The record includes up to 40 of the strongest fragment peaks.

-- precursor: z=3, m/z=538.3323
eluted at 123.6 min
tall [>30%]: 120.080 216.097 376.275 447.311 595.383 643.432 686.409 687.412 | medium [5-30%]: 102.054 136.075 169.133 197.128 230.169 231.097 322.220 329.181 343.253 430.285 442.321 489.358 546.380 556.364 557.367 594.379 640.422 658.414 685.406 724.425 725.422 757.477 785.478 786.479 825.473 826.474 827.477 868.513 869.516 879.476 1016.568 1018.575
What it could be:
#1 SQIISLTLNPVAK[TMT6plex], firm, 99%
Formula: C70[13C]4H130N17[15N]O21
Calculated monoisotopic mass: 1611.9762 Da
Error: -0.7 ppm
Bonds covered: 7 of 12
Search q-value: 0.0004
Residues whose order the peaks leave open: S1-Q2, I4-L8
Fragment annotation: 447.31 (y2), 376.28 (y1), 643.43 (y4), 216.10 (b2), 230.17 (tag ion), 169.13 (internal PV-CO), 329.18 (b3), 322.22 (y4++), 546.38 (y3), 725.42 (b7-H2O), 757.48 (y5), 197.13 (internal PV), 430.29 (y2-NH3)

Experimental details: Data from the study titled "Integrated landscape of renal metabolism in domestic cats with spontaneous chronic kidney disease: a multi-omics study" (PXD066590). Origin (species): Felis catus. Sample conditions: material: kidney cortex. Digestion: trypsin. Acquisition instrument: Orbitrap Fusion Lumos.